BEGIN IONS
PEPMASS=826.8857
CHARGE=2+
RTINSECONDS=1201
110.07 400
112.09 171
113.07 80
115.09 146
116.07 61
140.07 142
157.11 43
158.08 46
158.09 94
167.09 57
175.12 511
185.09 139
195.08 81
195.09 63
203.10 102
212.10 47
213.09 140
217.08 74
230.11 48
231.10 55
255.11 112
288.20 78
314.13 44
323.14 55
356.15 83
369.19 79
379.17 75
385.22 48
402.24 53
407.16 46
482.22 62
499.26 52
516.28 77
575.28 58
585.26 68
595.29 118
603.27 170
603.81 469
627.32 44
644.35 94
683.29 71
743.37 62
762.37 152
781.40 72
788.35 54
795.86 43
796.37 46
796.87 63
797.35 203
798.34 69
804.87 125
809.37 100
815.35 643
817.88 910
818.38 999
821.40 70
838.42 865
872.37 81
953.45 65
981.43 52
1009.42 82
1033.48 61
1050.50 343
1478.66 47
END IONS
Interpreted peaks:
175.12,y1
288.20,y2
402.24,y3
516.28,y4
644.35,y5
781.40,y6
838.42,y7
953.45,y8
1050.50,y9
603.81,y10 2+
762.37,y13 2+
231.10,b2
603.27,b5
815.35,b7
872.37,b8
1009.42,b9
683.29,b12 2+
1478.66,b13
157.11,y1-H2O
158.09,y1-NH3
385.22,y3-NH3
499.26,y4-NH3
627.32,y5-NH3
821.40,y7-NH3
1033.48,y9-NH3
595.29,y10-NH3 2+
213.09,b2-H2O
314.13,b3-H2O
585.26,b5-H2O
203.10,a2
575.28,a5
817.88,p-H2O 2+
818.38,p-NH3 2+
167.09,int(GH-CO)
195.09,int(GH)
217.08,int(TD)
323.14,int(GHQ)
369.19,int(DRP)
407.16,int(PDGH)
110.07,immonium H
112.09,immonium R-NH3
Best candidate: ETTDRPDGHQNNLR - 99%
Mass error: -5.7 ppm
Share of listed intensity explained: 80%
Protein match: Importin subunit beta-1 (KPNB1, Q14974)
Residues: 512-525
Protein's organism: Homo sapiens
Peptide ends: one end was not made by the enzyme
Order not shown by the fragments: T3-D4

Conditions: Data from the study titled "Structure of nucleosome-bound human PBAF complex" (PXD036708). Taxon: Homo sapiens. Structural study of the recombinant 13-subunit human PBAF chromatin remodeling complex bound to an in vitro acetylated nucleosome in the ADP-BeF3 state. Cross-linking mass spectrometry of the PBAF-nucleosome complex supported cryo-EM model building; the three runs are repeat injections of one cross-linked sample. Sample conditions: strain: Expi293F; material: purified recombinant PBAF complex bound to acetylated nucleosome; treatment: DSS cross-linking with ADP-BeF3. The protease here was trypsin. For these measurements the instrument was Q Exactive and fragmentation was done by HCD.